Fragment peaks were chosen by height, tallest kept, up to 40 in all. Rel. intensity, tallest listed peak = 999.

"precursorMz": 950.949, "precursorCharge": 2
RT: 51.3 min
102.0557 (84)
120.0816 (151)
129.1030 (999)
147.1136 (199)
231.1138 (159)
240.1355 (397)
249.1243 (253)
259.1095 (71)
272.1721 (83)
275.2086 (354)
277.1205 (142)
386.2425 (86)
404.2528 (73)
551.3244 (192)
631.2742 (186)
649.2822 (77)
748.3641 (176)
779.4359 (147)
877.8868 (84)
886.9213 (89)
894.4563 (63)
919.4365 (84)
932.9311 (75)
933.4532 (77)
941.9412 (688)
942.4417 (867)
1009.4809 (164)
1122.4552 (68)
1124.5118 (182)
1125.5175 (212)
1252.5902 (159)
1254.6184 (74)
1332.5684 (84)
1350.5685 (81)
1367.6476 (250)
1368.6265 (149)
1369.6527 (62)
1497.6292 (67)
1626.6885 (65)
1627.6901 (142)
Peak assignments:
147.1136,y1
275.2086,y2
404.2528,y3
551.3244,y4
779.4359,y6
894.4563,y7
1009.4809,y8
1124.5118,y9
1252.5902,y10
1367.6476,y11
748.3641,y12²⁺
277.1205,b2
649.2822,b5
1122.4552,b9
1350.5685,b11
1497.6292,b12
1626.6885,b13
877.8868,b14²⁺
129.1030,y1-H2O
386.2425,y3-H2O
259.1095,b2-H2O
631.2742,b5-H2O
1332.5684,b11-H2O
102.0557,a1
249.1243,a2
941.9412,parent-H2O²⁺
942.4417,parent-NH3²⁺
120.0816,F immonium
1125.5175,y9 iso1
Leading candidate: EFEKDKDDDEVFEKK 99%
PTMs: none; Matched intensity: 82%; Order taken from the database: E1-F2, E10-V11

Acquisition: Material from Homo sapiens was analysed. Experimental condition: material: cell line; strain: IOSE397. Digested with trypsin. The spectra were recorded with HCD fragmentation.